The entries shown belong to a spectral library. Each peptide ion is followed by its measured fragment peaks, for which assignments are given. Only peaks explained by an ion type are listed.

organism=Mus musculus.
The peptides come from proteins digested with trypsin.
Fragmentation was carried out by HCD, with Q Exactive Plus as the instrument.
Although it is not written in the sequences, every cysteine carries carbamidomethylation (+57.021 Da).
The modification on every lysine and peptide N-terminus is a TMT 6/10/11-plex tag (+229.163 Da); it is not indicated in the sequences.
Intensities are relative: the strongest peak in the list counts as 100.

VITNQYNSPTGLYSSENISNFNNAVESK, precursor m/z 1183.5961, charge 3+
136.075	53	immonium Y
202.082	14	internal-NS
230.170	76	intact tag
238.118	27	internal-PTG-H2O
256.128	23	internal-PTG
262.118	11	internal-NF
301.243	19	a1
329.238	45	b1
369.212	14	internal-PTGL
376.275	49	y1
442.321	42	b2
463.306	93	y2
543.369	22	b3
574.339	15	y3-H2O
592.349	100	y3
657.411	28	b4
691.417	56	y4
757.475	11	a5
762.453	31	y5
785.469	62	b5
876.496	26	y6
948.532	42	b6
990.538	33	y7
1062.577	44	b7
1121.610	11	a8
1131.597	10	b8-H2O
1132.595	12	b8-H2O M+1
1137.606	17	y8
1149.607	53	b8
1338.682	33	y10
1339.684	33	y10 M+1
Est. probability: 99%

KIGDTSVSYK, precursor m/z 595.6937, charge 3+
136.075	13	immonium Y
230.169	51	intact tag
294.217	13	b1++
350.758	5	b2++
376.274	22	y1
379.269	7	b3++
436.782	100	b4++
487.306	13	b5++
521.818	7	b6-H2O++
522.318	8	b6-H2O++ M+1
530.822	27	b6++
539.337	18	y2
580.356	8	b7++
587.428	6	b1
589.690	9	precursor-H2O+++
614.867	7	b8-H2O++
623.871	7	b8++
626.369	39	y3
725.436	11	y4
812.467	9	y5
872.557	9	b4
913.515	20	y6
Est. probability: 99%